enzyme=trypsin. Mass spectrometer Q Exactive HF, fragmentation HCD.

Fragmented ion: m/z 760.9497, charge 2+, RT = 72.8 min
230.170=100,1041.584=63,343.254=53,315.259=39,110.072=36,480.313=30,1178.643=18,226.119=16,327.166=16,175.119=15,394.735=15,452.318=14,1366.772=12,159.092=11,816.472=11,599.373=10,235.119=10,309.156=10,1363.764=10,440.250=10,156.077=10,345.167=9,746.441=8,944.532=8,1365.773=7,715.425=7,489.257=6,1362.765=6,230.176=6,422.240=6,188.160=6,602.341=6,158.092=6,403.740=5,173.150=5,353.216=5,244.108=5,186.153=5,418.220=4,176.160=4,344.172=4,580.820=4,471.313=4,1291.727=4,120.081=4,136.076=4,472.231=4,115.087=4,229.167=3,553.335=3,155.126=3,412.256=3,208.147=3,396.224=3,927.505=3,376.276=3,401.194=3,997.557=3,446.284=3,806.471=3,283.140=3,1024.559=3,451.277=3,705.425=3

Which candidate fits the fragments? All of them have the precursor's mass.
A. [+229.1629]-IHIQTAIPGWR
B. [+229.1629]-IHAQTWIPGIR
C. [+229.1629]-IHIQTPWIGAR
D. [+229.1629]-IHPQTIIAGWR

D
Matched b and y ions per candidate: 6 for A, 5 for B, 6 for C and 14 for D.

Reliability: near certain
Fragment assignments: 230.17: intact tag, 1041.58: y9+, 343.25: b1+, 315.26: a1+, 110.07: immonium H, 480.31: b2+, 1178.64: y10+, 226.12: PQ internal, 327.17: PQT internal, 175.12: y1+, 394.74: b5-H2O++, 452.32: a2+, 159.09: immonium W, 816.47: y7+, 235.12: HP internal, 309.16: PQT-H2O internal, 440.25: PQTI internal, 944.53: y8+, 715.43: y6+, 489.26: y4+, 602.34: y5+, 158.09: y1-NH3+, 403.74: b5++, 244.11: GW internal, 418.22: y3+, 344.17: y2-NH3+, 580.82: y10-H2O++, 472.23: y4-NH3+, 553.34: PQTII internal, 927.51: y8-NH3+, 401.19: y3-NH3+, 806.47: b5+, 1024.56: y9-NH3+, 451.28: b6-H2O++, 705.43: b4+